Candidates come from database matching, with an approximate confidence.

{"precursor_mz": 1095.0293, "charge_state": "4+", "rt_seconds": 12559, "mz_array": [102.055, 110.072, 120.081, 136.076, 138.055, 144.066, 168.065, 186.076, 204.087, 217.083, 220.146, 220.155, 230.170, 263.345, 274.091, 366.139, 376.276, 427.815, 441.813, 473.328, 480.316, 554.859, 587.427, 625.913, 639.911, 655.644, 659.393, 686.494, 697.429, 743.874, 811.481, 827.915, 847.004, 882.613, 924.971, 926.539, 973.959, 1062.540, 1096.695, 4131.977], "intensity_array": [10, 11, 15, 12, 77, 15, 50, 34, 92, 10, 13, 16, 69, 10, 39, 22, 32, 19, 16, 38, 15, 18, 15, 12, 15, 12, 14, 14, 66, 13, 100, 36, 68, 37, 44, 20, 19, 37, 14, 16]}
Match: [TMT6plex]-K[TMT6plex]VPVPEGLDLDAWINEPPS[Phospho]DS[Phospho]ES[Phospho]EDEK[TMT6plex]PK[TMT6plex]
P(correct): 70%
Competing matches: other (30%)
Precursor neutral mass: 4376.088 Da
Peak assignments: 376.276 = y1 +K[TMT6plex], 473.328 = y2 +P, 480.316 = y4(2+) +EK[TMT6plex], 587.427 = b1 +[TMT6plex]-K[TMT6plex], 686.494 = b2 +V, 882.613 = b4 +PV, 441.813 = b4(2+), 554.859 = b6(2+) +PE, 639.911 = b8(2+) +GL, 697.429 = b9(2+) +D, 811.481 = b11(2+) +LD, 847.004 = b12(2+) +A, 102.055 = E immonium, 230.170 = tag ion

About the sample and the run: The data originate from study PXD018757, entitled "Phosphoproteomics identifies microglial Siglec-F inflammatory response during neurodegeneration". organism=Mus musculus. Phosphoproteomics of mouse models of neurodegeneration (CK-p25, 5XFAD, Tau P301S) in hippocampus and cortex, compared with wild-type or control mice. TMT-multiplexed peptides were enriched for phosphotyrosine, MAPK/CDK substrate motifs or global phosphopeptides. Experimental condition: method: TMT labelled, phosphopeptide enrichment, LC-MS/MS. Proteolysis: trypsin. Acquired with HCD fragmentation.